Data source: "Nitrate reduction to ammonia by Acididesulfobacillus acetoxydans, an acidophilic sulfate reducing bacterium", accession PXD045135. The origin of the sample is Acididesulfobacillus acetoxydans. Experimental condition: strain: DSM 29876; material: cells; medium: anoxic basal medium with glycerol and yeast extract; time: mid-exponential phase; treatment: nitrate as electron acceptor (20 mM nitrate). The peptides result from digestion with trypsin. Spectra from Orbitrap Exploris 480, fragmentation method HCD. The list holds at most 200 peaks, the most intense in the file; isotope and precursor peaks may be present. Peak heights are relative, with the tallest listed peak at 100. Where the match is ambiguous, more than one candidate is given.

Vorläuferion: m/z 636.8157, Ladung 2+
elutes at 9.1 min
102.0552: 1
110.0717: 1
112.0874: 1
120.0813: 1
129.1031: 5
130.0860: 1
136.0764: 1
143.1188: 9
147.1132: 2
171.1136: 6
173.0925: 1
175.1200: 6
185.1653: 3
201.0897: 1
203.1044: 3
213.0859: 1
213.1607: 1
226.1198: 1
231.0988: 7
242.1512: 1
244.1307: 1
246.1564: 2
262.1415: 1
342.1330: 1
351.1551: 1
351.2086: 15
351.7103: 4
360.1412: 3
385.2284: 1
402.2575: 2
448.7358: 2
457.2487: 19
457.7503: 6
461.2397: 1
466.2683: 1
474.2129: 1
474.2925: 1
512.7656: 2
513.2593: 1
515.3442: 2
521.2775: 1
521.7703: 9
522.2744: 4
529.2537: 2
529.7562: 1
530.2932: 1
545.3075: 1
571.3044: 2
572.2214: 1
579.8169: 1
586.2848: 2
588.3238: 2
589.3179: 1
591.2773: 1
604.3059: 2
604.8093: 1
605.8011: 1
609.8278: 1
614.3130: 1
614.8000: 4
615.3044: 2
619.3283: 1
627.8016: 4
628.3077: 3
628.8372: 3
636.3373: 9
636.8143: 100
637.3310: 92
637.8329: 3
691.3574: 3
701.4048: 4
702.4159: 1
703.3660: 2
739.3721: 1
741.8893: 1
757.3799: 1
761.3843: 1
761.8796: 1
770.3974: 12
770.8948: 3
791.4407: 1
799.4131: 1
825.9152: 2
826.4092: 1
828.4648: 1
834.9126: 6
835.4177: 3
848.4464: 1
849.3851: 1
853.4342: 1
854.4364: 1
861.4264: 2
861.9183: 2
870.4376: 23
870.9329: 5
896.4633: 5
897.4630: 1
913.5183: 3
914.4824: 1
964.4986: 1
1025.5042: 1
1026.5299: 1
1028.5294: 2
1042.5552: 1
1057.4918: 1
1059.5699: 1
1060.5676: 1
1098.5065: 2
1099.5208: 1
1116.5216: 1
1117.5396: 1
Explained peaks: y1 +R (175.1200); y3 +AR (402.2575); y5 +GE (588.3238); y6 +L (701.4048); y6^2+ (351.2086); y8^2+ +PD (457.2487); y9^2+ +E (521.7703); y10^2+ +E (586.2848); b2 +TE (231.0988); b3 +E (360.1412); b5 +PD (572.2214); b10 (1098.5065); y3-NH3 (385.2284); y5-NH3 (571.3044); y7-NH3 (799.4131); y8-NH3 (896.4633); y8-NH3^2+ (448.7358); y9-NH3 (1025.5042); y9-H2O^2+ (512.7656); y9-NH3^2+ (513.2593); b2-H2O (213.0859); b3-H2O (342.1330); a2 (203.1044); parent-H2O^2+ (627.8016); parent^2+ (636.8143); int. LG-CO (143.1188); int. LG (171.1136); int. EA-CO (173.0925); int. EA (201.0897); E immonium (102.0552); R-NH3 immonium (112.0874); y6^2+ M+1 (351.7103); y8^2+ M+1 (457.7503); y9^2+ M+1 (522.2744); parent-H2O^2+ M+1 (628.3077); y8-NH3 M+1 (897.4630)
Call: TEEPDLGEARR
Posterior probability: 99%
Theoretical neutral mass: 1271.6106 Da; Precursor mass error: +4.9 ppm; Matched intensity: 49%; Cleavages seen: 7 of 10; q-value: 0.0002; Protein match: Protein involved in formate dehydrogenase formation (DEACI_2863, A0A8S0X642); Taxon: Acididesulfobacillus acetoxydans; Order not shown by the fragments: P4-D5, G7-E8, A9-R10